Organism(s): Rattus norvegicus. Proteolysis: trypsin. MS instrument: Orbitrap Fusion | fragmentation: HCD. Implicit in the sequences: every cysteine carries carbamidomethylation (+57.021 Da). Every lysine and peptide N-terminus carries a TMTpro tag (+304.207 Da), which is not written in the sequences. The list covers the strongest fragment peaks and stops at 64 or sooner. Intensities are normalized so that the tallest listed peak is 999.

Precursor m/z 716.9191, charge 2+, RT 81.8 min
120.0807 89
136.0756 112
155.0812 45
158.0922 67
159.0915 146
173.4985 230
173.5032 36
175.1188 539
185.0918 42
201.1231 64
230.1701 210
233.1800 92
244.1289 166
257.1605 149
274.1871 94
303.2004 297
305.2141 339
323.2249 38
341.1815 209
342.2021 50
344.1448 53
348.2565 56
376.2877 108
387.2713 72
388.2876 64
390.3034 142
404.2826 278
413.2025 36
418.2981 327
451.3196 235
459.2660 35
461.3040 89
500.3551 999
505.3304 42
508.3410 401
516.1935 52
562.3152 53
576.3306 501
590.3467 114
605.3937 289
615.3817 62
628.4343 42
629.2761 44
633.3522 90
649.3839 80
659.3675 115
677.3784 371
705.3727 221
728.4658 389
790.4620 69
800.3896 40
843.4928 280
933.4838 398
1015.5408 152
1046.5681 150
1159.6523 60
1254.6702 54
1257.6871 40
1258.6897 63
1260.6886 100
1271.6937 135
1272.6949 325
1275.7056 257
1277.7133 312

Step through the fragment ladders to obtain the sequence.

The precursor m/z of 716.9191 at charge 2+ translates to a neutral mass of 1431.824 Da.

The y-ion series, read from the C-terminus, with a start of 19.018 (water plus a proton):
y1 175.1188: +156.1010 = R
y2 274.1871: +99.0683 = V
y3 387.2713: +113.0842 = L/I
y4 500.3551: +113.0838 = L/I
y5 615.3817: +115.0266 = D
y6 728.4658: +113.0841 = L/I
y7 843.4928: +115.0270 = D
y9 1015.5408: +172.0480 = a gap that may be D + G (this step gives no order)
Delta (MH+ - last y): 417.29 = L/I with the terminal +304.21

b ladder (N-terminus first), start = proton (1.007):
b1 418.2981: +417.2908 = L/I with the terminal +304.21
b3 590.3467: +172.0486 = a gap that may be D + G (this step gives no order)
b4 705.3727: +115.0260 = D
b6 933.4838: +228.1111 = a gap that may be D + L/I, or E + V, or M + P (this step gives no order)
b7 1046.5681: +113.0843 = L/I
b8 1159.6523: +113.0842 = L/I
From: last b ion; to: whole peptide (MH+ - H2O); difference: 255.17 = a gap that may be R + V (this step gives no order)

From these steps alone: L[172.0486 Da]DLDLLVR. Each L may be isoleucine.

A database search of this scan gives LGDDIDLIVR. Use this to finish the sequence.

172.0486: GD, 172.048 by calculation
Peptide mass: 1431.826 Da (calculated).

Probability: 99%
Peaks accounted for:
- y1-NH3, 158.0922
- y1, 175.1188
- y2-NH3, 257.1605
- y2, 274.1871
- whole tag, 305.2141
- int(IDL), 342.2021
- int(DDI), 344.1448
- y3, 387.2713
- a1, 390.3034
- b1, 418.2981
- y4, 500.3551
- b3, 590.3467
- y5, 615.3817
- a4, 677.3784
- b4, 705.3727
- y6, 728.4658
- y7, 843.4928
- b6, 933.4838
- y9, 1015.5408
- b7, 1046.5681
- b8, 1159.6523